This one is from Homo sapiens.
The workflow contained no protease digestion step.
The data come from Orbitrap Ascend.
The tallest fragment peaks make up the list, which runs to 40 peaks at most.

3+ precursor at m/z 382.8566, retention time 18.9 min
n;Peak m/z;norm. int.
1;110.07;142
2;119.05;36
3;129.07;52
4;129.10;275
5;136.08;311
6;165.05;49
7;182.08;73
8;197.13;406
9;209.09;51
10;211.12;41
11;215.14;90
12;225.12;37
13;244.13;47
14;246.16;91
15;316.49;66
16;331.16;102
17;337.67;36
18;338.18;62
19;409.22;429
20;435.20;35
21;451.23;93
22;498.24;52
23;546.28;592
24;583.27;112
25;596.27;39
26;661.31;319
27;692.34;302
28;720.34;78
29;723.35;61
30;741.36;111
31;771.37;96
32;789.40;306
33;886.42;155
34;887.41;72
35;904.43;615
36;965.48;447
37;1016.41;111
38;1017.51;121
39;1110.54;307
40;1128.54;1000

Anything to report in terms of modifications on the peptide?
No modification to report.

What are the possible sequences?
- ELDKDHARY 99%

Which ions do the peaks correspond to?
182.08 = y1 +Y, 338.18 = y2 +R, 409.22 = y3 +A, 546.28 = y4 +H, 661.31 = y5 +D, 331.16 = y5 2+, 789.40 = y6 +K, 904.43 = y7 +D, 1017.51 = y8 +L, 965.48 = b8, 886.42 = y7-H2O, 887.41 = y7-NH3, 225.12 = b2-H2O, 583.27 = b5-H2O, 720.34 = b6-H2O, 215.14 = a2, 244.13 = DK internal, 110.07 = H immonium, 136.08 = Y immonium

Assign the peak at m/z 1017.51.
The annotation at m/z 1017.51 is y8, which stands for the last 8 residues (LDKDHARY), charge 1+.

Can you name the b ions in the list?
b8.

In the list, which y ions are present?
y1, y2, y3, y4, y5, y6, y7 and y8.